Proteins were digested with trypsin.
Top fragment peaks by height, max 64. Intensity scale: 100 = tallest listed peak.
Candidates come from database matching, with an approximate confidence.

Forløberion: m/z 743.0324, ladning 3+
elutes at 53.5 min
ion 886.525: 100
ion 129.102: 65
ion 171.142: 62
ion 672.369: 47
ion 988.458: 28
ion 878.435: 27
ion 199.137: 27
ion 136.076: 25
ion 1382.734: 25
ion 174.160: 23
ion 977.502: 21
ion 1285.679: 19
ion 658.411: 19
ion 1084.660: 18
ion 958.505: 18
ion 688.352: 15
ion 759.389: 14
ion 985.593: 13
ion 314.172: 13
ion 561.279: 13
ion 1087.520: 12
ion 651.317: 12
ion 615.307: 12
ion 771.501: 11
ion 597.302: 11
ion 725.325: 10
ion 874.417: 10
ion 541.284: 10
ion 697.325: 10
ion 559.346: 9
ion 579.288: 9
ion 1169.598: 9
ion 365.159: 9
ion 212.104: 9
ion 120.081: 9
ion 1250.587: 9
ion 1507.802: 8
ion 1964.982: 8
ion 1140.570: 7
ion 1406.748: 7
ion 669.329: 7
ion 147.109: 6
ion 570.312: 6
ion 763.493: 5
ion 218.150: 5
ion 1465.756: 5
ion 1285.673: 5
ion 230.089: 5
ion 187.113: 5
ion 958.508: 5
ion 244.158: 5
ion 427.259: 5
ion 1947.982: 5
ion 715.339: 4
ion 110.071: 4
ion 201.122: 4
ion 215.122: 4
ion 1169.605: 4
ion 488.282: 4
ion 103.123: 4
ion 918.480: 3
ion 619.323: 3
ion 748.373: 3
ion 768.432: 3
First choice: [Delta:H(2)C(2)]-HQLSSLADVYVNDAFGTAHR
Match probability: 35%
Close rivals: something else (65%)
Neutral mass: 2226.075 Da
Peak assignments: 988.458 -> y9; 878.435 -> b8; 136.076 -> immonium Y; 977.502 -> b9; 688.352 -> y6; 759.389 -> y7; 561.279 -> b5-H2O; 1087.520 -> y10; 874.417 -> y8; 541.284 -> y5; 579.288 -> b5; 120.081 -> immonium F; 1250.587 -> y11; 1140.570 -> b10; 110.071 -> immonium H